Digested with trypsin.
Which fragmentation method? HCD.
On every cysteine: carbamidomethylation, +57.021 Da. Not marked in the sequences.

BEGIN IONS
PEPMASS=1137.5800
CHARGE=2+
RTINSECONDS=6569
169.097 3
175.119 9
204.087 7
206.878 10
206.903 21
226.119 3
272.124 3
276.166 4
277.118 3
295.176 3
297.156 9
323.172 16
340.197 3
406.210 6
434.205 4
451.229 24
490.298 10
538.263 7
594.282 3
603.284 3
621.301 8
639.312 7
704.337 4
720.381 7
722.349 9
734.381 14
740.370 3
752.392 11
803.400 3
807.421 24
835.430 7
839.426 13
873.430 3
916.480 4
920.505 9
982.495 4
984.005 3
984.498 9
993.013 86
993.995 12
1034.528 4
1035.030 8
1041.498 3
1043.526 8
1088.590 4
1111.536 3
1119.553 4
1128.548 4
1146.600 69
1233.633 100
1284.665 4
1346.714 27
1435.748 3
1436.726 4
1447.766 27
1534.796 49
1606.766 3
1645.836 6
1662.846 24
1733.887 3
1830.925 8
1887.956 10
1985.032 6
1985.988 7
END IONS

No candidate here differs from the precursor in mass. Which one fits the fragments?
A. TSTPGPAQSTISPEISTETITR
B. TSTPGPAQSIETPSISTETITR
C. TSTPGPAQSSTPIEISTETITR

Select A (TSTPGPAQSTISPEISTETITR).

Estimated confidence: near certain
Fragment assignments:
169.097,PA internal
175.119,y1
226.119,GPA internal
272.124,b3-H2O
276.166,y2
297.156,PAQ internal
323.172,PGPA internal
451.229,PGPAQ internal
490.298,y4
538.263,PGPAQS internal
594.282,b7-H2O
720.381,y6
722.349,b8-H2O
807.421,y7
920.505,y8
984.005,y19-H2O 2+
984.498,y19-NH3 2+
993.013,y19 2+
1034.528,y20-H2O 2+
1035.030,y20-NH3 2+
1043.526,y20 2+
1111.536,b12-NH3
1128.548,b12
1146.600,y10
1233.633,y11
1346.714,y12
1447.766,y13
1534.796,y14
1645.836,y15-NH3
1662.846,y15
1733.887,y16
1830.925,y17
1887.956,y18
1985.032,y19